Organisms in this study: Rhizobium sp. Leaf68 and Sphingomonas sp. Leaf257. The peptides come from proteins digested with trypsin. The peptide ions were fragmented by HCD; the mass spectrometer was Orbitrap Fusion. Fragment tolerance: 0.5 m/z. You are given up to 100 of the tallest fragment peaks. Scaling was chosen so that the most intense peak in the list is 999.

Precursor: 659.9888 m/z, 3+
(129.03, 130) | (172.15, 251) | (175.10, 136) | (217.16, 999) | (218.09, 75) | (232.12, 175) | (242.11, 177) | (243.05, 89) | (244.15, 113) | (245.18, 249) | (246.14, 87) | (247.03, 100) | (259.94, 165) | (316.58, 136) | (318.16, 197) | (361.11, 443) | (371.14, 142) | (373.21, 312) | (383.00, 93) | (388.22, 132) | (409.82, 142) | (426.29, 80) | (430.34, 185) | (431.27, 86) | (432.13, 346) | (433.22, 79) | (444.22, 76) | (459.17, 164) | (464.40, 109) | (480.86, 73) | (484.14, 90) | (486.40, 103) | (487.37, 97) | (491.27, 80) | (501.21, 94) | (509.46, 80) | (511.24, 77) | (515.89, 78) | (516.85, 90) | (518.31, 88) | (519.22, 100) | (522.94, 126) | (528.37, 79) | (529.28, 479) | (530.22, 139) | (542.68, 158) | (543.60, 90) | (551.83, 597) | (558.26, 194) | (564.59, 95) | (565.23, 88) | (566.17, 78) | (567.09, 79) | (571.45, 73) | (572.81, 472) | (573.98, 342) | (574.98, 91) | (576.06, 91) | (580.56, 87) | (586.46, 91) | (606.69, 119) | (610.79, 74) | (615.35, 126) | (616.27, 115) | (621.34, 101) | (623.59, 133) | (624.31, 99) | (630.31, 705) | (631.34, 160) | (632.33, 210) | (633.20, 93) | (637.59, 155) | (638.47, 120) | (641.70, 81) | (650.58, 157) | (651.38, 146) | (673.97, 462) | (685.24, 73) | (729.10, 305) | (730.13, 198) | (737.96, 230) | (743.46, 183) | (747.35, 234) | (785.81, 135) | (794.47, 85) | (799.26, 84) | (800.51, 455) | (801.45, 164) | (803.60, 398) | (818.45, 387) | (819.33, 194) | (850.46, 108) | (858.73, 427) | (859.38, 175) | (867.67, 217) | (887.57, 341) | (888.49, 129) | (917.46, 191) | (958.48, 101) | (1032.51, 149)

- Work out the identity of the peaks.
  175.10 y1 +R; 431.27 y4 +GAK; 518.31 y5 +S; 747.35 y7 +DN; 818.45 y8 +A; 917.46 y9 +V; 459.17 y9^2+; 1032.51 y10 +D; 516.85 y10^2+; 630.31 y12^2+ +NL; 737.96 y14^2+ +QS; 803.60 y15^2+ +M; 867.67 y16^2+ +Q; 245.18 b2 +MI; 373.21 b3 +Q; 217.16 a2; 615.35 y6-NH3 or b5-NH3; 632.33 y6 or b5; 673.97 y13^2+ or b12^2+; 819.33 y8 isotope

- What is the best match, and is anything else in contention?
  MIQMQSNLDVADNSGAKR (confidence 0.99)

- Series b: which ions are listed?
  b2 and b3.

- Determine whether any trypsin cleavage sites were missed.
  1, located after K17.

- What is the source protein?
  Large ribosomal subunit protein uL14 (rplN, A0A147ITF5, Sphingomonas sanguinis), residues 1 to 18 (not unique: other genes encoding it, 1).